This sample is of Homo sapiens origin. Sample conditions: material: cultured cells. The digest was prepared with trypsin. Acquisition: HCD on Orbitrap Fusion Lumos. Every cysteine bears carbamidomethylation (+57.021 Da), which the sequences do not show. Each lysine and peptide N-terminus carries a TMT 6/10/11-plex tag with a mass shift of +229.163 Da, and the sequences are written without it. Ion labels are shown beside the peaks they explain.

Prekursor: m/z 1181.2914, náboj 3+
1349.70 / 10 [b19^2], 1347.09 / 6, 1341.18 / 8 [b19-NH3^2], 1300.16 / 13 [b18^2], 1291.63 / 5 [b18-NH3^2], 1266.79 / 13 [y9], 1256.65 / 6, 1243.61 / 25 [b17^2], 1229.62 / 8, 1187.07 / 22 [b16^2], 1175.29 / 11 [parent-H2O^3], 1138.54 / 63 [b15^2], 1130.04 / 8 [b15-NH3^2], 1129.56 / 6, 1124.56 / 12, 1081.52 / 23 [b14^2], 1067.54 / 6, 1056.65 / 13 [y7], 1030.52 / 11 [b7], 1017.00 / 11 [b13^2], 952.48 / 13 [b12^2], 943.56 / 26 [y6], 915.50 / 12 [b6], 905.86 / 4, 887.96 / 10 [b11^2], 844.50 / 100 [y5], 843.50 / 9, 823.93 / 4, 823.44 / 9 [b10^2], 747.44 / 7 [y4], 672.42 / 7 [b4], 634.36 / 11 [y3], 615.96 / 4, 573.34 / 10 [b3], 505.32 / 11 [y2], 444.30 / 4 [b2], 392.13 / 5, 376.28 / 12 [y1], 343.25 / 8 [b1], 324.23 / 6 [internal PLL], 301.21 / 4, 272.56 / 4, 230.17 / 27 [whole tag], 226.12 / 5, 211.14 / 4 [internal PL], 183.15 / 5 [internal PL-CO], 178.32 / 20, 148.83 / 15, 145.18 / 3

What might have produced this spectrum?
LTEVQDDKEEEEEENPLLVPLEEK (confident)

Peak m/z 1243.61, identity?
m/z 1243.61 is assigned as b17^2, that is, the first 17 residues (LTEVQDDKEEEEEENPL), charge 2+.

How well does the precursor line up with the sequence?
The calculated m/z is 1181.2920, so the error is -0.5 ppm.

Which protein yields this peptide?
pre-rRNA 2'-O-ribose RNA methyltransferase FTSJ3 (FTSJ3, Q8IY81), residues 495 to 518.

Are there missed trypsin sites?
1, C-terminal to K8.